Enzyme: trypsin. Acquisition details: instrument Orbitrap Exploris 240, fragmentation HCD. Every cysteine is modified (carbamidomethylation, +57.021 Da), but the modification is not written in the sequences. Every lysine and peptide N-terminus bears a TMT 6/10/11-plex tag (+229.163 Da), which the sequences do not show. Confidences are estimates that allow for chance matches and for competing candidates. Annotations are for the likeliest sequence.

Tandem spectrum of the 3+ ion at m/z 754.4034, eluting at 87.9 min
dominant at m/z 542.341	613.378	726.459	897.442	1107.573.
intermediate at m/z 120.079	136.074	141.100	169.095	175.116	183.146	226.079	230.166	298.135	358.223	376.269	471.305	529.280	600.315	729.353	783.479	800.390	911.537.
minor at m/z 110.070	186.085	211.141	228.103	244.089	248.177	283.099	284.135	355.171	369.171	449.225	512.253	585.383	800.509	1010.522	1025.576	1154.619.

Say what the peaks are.
y1: 175.116
y4: 529.280
y5: 600.315
y6: 729.353
y7: 800.390
y8: 897.442
y8++: 449.225
y9: 1010.522
y10: 1107.573
b1: 358.223
b2: 471.305
b3: 542.341
b4: 613.378
b5: 726.459
b6: 783.479
b7: 911.537
b8: 1025.576
b9: 1154.619
y4-NH3: 512.253
a4: 585.383
internal-PA-CO: 141.100
internal-PA: 169.095
internal-PL-CO: 183.146
internal-GQ: 186.085
internal-PL: 211.141
internal-NE-H2O: 226.079
internal-NE: 244.089
internal-PW: 284.135
internal-PAE: 298.135
internal-APW: 355.171
internal-PAEA: 369.171
intact tag: 230.166

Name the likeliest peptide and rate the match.
QLAALGQNEPLPAEAPWAR
Match probability: 99%
Lower-ranked matches: none found

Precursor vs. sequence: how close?
Theory gives m/z 754.4128; the error is then -12.5 ppm.